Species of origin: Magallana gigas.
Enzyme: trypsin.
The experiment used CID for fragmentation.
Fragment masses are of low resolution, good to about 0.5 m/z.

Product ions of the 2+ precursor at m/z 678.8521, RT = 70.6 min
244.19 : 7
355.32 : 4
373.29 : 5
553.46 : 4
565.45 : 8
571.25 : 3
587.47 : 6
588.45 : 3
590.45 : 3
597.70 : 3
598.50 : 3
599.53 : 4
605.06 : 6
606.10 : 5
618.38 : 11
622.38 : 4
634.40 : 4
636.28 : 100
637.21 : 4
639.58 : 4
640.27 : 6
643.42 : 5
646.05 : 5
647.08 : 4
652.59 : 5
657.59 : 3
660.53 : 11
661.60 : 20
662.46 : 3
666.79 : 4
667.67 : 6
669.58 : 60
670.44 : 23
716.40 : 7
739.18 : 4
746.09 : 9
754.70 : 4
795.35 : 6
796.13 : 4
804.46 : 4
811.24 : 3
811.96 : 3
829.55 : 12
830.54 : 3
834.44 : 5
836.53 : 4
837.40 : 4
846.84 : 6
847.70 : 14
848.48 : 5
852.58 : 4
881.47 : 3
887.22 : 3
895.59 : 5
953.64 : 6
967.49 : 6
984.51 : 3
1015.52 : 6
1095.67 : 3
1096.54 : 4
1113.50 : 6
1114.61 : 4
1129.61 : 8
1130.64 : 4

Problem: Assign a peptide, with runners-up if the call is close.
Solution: LNNGELETLEPK [firm, 99%]

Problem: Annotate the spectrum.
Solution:
244.19	y2+
355.32	y3-H2O+
373.29	y3+
565.45	y10++
587.47	y5+
588.45	y5+ isotope
622.38	y11++
669.58	prec-H2O++
716.40	y6+
829.55	y7+
830.54	y7+ isotope
967.49	b9-NH3+
984.51	b9+
1015.52	y9+
1096.54	b10-NH3+
1113.50	b10+
1114.61	b10+ isotope
1129.61	y10+
1130.64	y10+ isotope